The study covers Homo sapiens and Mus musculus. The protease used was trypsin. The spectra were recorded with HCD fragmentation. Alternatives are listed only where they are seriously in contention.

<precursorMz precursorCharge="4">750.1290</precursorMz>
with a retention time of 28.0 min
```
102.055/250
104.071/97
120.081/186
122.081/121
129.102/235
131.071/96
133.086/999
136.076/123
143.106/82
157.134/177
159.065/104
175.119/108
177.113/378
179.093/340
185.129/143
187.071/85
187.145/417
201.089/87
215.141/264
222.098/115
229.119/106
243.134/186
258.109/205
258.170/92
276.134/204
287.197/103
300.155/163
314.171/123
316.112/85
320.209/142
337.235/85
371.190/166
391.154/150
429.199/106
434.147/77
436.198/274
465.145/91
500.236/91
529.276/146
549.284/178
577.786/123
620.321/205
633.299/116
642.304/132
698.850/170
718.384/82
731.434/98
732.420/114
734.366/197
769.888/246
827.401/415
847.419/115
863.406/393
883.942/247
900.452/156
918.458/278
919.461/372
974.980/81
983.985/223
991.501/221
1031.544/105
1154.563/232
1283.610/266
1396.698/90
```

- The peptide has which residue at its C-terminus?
  R, arginine.

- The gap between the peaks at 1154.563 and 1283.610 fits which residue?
  The peaks are 129.047 apart, matching glutamate (E) with residue mass 129.043.

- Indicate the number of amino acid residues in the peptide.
  The peptide is 26 residues long.

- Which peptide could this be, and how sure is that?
  #1 TLFQLDEAIEALDAAIEYKNEAITC(+57.02)R (confidence 0.99)

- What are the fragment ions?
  [(187.145, "a2"), (827.401, "y14++"), (863.406, "y7"), (919.461, "y16++"), (918.458, "b8"), (436.198, "y3"), (1283.610, "y10"), (215.141, "b2"), (102.055, "E immonium"), (883.942, "y15++"), (769.888, "y13++"), (1154.563, "y9"), (983.985, "y17++"), (991.501, "y8"), (258.109, "internal DAA"), (620.321, "y5"), (276.134, "internal FQ"), (734.366, "y12++"), (120.081, "F immonium"), (243.134, "internal IE"), (549.284, "y4"), (157.134, "internal AI-CO"), (698.850, "y11++"), (300.155, "internal ALD"), (900.452, "b8-H2O"), (185.129, "internal AI"), (642.304, "y10++"), (577.786, "y9++"), (314.171, "internal EAI"), (136.076, "Y immonium"), (633.299, "y10-H2O++"), (847.419, "b7"), (175.119, "y1"), (429.199, "internal LDEA"), (229.119, "internal LD"), (1031.544, "b9"), (1396.698, "y11"), (201.089, "internal EA"), (316.112, "internal DEA"), (187.071, "internal DA"), (718.384, "b6"), (974.980, "y17-H2O++")]

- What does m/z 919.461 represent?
  mz=919.461; ion=y16++; description=the last 16 residues (ALDAAIEYKNEAITCR), charge 2+

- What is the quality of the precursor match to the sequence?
  Referenced to the computed m/z of 750.1273, the error is +2.3 ppm.

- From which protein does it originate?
  Kinesin-like protein KIF7 (KIF7, Q2M1P5, Homo sapiens), residues 1041 to 1066 (shared; other genes: 1).

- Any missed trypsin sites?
  The number of missed sites is 1: after K19.